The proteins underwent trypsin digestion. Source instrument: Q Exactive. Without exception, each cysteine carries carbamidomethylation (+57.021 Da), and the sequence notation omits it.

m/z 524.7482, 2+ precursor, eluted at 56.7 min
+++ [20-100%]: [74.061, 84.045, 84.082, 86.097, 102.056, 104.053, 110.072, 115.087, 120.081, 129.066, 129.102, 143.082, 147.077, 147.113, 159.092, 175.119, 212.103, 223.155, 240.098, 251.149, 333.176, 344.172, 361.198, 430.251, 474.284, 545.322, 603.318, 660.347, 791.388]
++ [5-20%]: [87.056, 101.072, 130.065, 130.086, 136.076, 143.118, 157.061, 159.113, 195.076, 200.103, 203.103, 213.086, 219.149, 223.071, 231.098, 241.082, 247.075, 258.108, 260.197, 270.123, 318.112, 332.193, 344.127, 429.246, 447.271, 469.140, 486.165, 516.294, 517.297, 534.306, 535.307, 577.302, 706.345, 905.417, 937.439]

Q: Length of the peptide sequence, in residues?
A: 8 amino acid residues.

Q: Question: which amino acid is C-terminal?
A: It is arginine (R).

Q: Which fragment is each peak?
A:
* 84.045 = imm. E-H2O
* 86.097 = imm. L/I
* 101.072 = imm. Q
* 102.056 = a1
* 104.053 = imm. M
* 159.092 = imm. W
* 175.119 = y1
* 240.098 = b2-H2O
* 241.082 = b2-NH3
* 247.075 = int(MD)
* 258.108 = b2
* 318.112 = int(MDA)
* 344.172 = y2-NH3
* 361.198 = y2
* 474.284 = y3
* 486.165 = b4-H2O
* 545.322 = y4
* 660.347 = y5
* 791.388 = y6

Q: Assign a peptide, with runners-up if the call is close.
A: EQMDALWR (confidence 0.99)